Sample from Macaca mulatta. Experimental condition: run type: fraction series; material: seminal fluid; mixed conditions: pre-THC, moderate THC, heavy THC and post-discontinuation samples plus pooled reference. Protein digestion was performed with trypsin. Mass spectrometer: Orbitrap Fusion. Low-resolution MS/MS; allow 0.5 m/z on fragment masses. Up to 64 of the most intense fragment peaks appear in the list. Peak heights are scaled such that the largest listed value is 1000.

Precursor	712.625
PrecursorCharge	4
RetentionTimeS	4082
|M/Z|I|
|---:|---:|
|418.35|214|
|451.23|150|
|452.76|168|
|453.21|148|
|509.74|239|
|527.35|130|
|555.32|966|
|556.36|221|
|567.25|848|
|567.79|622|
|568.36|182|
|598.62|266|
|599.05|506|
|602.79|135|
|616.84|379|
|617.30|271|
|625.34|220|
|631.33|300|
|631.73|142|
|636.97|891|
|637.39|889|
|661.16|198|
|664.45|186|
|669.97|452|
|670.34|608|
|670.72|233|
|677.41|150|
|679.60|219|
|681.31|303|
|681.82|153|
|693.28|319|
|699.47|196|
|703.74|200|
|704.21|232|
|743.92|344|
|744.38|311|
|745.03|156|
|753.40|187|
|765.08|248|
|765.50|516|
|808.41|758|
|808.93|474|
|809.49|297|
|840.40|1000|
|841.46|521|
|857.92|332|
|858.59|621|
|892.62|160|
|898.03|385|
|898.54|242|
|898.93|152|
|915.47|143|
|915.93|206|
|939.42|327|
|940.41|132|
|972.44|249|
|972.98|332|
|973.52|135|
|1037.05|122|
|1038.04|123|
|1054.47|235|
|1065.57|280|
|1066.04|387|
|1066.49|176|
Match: [TMTpro]-LHYGENDVQ[Deamidated]K[TMTpro]DVSQSSIYR [95%]
Elemental formula: C112[13C]14H197N29[15N]4O41 | Theoretical neutral mass: 2846.4696 Da | Backbone bonds with an ion: 15 of 18
Peak assignments:
y3: 451.23
y5: 625.34
y6: 753.40
y7: 840.40
y8: 939.42
y9: 1054.47
y10 2+: 743.92
y11 2+: 808.41
y12 2+: 857.92
y13 2+: 915.93
y14 2+: 972.98
y15 2+: 1037.05
y16 2+: 1065.57
b1: 418.35
b2: 555.32
b5 2+: 452.76
b6 2+: 509.74
b7 2+: 567.25
b8 2+: 616.84
b9 2+: 681.31
b12 3+: 670.34
a2: 527.35
b2 isotope: 556.36
y7 isotope: 841.46
y8 isotope: 940.41